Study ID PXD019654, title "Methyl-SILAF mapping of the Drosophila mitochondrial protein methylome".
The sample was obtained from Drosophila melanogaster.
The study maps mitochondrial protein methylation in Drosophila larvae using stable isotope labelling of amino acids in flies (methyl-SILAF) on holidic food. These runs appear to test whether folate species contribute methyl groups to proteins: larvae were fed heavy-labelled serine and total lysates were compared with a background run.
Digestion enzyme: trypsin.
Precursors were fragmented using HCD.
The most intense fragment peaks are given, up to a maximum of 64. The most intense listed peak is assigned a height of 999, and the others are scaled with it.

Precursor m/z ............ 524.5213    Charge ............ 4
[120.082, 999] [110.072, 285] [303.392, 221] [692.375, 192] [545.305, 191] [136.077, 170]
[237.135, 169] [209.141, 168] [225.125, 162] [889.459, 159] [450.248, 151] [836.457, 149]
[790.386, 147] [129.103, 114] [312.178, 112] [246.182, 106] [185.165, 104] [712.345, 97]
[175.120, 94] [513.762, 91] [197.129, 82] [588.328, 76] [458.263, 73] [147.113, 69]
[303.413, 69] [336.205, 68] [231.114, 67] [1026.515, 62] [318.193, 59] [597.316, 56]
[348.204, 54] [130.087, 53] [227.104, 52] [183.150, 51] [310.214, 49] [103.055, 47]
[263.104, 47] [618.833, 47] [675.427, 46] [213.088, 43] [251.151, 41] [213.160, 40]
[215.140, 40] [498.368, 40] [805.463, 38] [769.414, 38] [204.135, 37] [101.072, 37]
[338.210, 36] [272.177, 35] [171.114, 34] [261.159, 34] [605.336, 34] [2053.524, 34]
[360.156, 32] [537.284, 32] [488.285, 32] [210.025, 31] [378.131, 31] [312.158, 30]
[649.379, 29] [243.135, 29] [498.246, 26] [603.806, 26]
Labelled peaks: 175.120 = y1; 312.178 = y2; 588.328 = y4; 790.386 = y6; 889.459 = y7; 1026.515 = y8; 513.762 = y8^2; 618.833 = y10^2; 237.135 = b2; 336.205 = b3; 450.248 = b4; 597.316 = b5; 712.345 = b6; 603.806 = b10^2; 318.193 = b3-H2O; 209.141 = a2; 251.151 = internal-LH; 263.104 = internal-FD; 348.204 = internal-PLH; 360.156 = internal-DFP; 110.072 = immonium H; 120.082 = immonium F; 136.077 = immonium Y
Peptide call: HVVNFDFPLHVSDYIHR
ID confidence: 99%
Modified residues: none; Explained intensity: 55%; Bond coverage: 12 of 16; Protein match: DEAD box protein 21E2 (Dbp21E2, Q9VPT3)